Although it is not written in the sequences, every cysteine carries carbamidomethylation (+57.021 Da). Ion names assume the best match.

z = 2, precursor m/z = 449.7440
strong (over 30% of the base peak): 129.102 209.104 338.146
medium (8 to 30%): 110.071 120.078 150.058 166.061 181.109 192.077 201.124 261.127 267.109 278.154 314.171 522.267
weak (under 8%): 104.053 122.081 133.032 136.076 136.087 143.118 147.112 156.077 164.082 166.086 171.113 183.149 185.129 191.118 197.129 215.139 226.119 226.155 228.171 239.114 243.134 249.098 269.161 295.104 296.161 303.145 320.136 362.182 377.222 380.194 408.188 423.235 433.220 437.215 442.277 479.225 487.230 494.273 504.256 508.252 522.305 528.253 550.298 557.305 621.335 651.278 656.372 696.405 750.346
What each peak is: 150.058 -> y1 | 278.154 -> y2 | 377.222 -> y3 | 209.104 -> b2 | 338.146 -> b3 | 226.119 -> b4++ | 522.267 -> b5 | 621.335 -> b6 | 261.127 -> y2-NH3 | 320.136 -> b3-H2O | 433.220 -> b4-H2O | 504.256 -> b5-H2O | 181.109 -> a2 | 494.273 -> a5 | 143.118 -> int(AV-CO) | 171.113 -> int(AV) | 185.129 -> int(IA) | 215.139 -> int(EI-CO) | 228.171 -> int(VK) | 239.114 -> int(HE-CO) | 243.134 -> int(EI) | 249.098 -> int(HE-H2O) | 267.109 -> int(HE) | 296.161 -> int(EIA-H2O) | 314.171 -> int(EIA) | 362.182 -> int(HEI-H2O) | 380.194 -> int(HEI) | 104.053 -> imm M | 110.071 -> imm H
Interpretation: AHEIAVKM (99%)
Error: -0.9 ppm
Matched intensity: 56%
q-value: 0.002
Source protein: Succinate--CoA ligase [ADP-forming] subunit beta, mitochondrial (suca-1, P53588)
Residues: 190-197
Cleavage: one end was not made by the enzyme
Residues whose order the peaks leave open: A1-H2

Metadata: Source organism: Caenorhabditis elegans. Protease used: chymotrypsin.